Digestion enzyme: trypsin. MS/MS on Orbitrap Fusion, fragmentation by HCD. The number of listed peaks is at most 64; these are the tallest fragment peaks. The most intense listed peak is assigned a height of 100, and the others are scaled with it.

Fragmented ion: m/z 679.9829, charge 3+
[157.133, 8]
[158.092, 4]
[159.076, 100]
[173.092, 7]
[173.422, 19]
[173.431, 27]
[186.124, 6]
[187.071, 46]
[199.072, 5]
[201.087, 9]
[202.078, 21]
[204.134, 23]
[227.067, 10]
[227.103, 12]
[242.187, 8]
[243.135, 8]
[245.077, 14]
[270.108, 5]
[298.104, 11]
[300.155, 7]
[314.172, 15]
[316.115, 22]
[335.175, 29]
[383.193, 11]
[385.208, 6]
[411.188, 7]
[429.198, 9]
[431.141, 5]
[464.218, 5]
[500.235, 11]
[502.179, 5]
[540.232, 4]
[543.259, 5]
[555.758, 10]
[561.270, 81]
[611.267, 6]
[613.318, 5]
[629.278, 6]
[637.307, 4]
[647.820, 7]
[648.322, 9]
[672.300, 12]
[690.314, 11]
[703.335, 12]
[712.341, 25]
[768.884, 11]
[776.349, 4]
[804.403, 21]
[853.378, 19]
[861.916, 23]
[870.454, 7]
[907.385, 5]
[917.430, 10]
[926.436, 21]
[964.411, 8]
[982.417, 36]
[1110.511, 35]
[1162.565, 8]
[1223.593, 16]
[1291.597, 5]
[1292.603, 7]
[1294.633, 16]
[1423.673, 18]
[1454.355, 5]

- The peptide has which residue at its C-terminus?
  It is lysine (K).

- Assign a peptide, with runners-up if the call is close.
  N(+0.98)AEDAIEALKEYEPEMGK (probable)

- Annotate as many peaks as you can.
  159.076 → a2
173.092 → internal-AE-CO
186.124 → y2-H2O
187.071 → b2
201.087 → internal-AE
204.134 → y2
227.067 → internal-ED-H2O
227.103 → internal-EP
242.187 → internal-LK
243.135 → internal-IE
245.077 → internal-ED
298.104 → b3-H2O
300.155 → internal-DAI
314.172 → internal-AIE
316.115 → b3
335.175 → y3
385.208 → internal-AIEA
429.198 → internal-EDAI
431.141 → b4
464.218 → y4
502.179 → b5
543.259 → y5-H2O
555.758 → y9++
561.270 → y5
647.820 → y11++
648.322 → y11++ isotope
672.300 → y6-H2O
690.314 → y6
703.335 → y12-H2O++
712.341 → y12++
768.884 → y13++
804.403 → y14++
853.378 → y7
861.916 → y15++
917.430 → y16-H2O++
926.436 → y16++
964.411 → y8-H2O
982.417 → y8
1110.511 → y9
1223.593 → y10
1294.633 → y11
1423.673 → y12

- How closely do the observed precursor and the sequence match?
  Theoretical m/z 679.9822; mass error +1.0 ppm.

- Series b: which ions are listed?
  b2, b3, b4 and b5.

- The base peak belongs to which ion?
  The peak at m/z 159.076 belongs to a2, i.e. the first 2 residues (NA), charge 1+, minus CO.

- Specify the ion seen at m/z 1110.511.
  Ion y9 is the peak at m/z 1110.511: the last 9 residues (KEYEPEMGK), charge 1+.